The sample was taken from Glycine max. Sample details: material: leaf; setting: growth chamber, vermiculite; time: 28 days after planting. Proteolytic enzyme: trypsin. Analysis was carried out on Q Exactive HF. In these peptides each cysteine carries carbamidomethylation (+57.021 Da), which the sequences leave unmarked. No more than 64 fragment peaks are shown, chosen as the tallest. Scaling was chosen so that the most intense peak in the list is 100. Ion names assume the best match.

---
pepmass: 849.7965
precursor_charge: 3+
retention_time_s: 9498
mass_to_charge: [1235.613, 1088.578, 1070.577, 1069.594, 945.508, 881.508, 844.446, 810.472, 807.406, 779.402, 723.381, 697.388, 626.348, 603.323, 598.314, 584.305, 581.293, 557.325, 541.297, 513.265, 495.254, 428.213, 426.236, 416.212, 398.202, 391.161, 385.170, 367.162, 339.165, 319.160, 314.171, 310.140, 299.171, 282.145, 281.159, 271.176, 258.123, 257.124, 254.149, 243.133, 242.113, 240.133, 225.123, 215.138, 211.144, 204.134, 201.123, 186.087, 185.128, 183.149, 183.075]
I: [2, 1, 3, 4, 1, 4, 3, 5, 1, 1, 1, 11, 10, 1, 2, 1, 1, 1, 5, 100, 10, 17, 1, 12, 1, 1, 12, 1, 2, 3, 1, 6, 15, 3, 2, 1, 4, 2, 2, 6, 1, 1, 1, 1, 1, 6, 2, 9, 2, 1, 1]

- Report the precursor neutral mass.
  The calculation (m/z − 1.00728) × 3 returns 2546.368 Da.

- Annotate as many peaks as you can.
  204.134 [y2], 319.160 [y3], 416.212 [y4], 513.265 [y5], 626.348 [y6], 810.472 [y8], 881.508 [y9], 1069.594 [y11], 186.087 [b2], 299.171 [b3], 428.213 [b4], 541.297 [b5], 598.314 [b6], 697.388 [b7], 844.446 [b8], 945.508 [b9], 398.202 [y4-H2O], 495.254 [y5-H2O], 281.159 [b3-H2O], 282.145 [b3-NH3], 581.293 [b6-NH3], 271.176 [a3], 183.149 [int. LP-CO], 185.128 [int. AL], 201.123 [int. SL], 211.144 [int. LP], 215.138 [int. LE-CO], 225.123 [int. LE-H2O], 243.133 [int. LE], 310.140 [int. PPD], 314.171 [int. ALE], 367.162 [int. PPDG]

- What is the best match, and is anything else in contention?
  NALEIGVFTGYSLLSTALALPPDGK
Conf.: 0.99